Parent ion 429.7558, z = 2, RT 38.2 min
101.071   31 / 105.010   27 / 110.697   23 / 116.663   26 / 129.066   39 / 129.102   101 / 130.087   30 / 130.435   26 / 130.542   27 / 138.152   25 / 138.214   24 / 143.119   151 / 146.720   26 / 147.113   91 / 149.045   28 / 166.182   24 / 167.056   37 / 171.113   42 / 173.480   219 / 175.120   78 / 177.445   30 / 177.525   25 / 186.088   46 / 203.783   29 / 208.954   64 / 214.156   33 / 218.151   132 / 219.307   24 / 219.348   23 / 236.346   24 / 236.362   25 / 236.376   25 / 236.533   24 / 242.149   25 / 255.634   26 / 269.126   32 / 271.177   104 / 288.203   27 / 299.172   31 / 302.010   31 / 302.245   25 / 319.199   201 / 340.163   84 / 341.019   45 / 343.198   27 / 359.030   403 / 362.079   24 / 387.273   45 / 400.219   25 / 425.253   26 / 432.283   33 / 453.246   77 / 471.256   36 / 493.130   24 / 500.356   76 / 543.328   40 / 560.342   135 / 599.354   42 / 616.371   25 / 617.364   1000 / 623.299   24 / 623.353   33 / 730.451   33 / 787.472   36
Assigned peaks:
- 147.113: y1
- 218.151: y2
- 319.199: y3
- 432.283: y4
- 560.342: y6
- 617.364: y7
- 730.451: y8
- 787.472: y9
- 129.066: b2
- 242.149: b3
- 299.172: b4
- 129.102: y1-H2O
- 130.087: y1-NH3
- 599.354: y7-H2O
- 623.353: b8-H2O
- 101.071: a2
- 214.156: a3
- 271.177: a4
- 143.119: int GI-CO
- 171.113: int GI
- 186.088: int GGA
- 343.198: int GALT
Rank 1: AGIGGALTAK
Probability correct: 99%
Mods: none; Theoretical neutral mass: 857.4971 Da; Precursor mass error: -0.0 ppm; Protein: L-glutamate gamma-semialdehyde dehydrogenase (putA, Q725V6); Position in protein: 94-103; Neutral mass: 857.497 Da

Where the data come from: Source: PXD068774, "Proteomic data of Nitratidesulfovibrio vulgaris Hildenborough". Origin (species): Nitratidesulfovibrio vulgaris str. Hildenborough. Digestion was done with trypsin. Instrument: Orbitrap Fusion (fragmentation by HCD).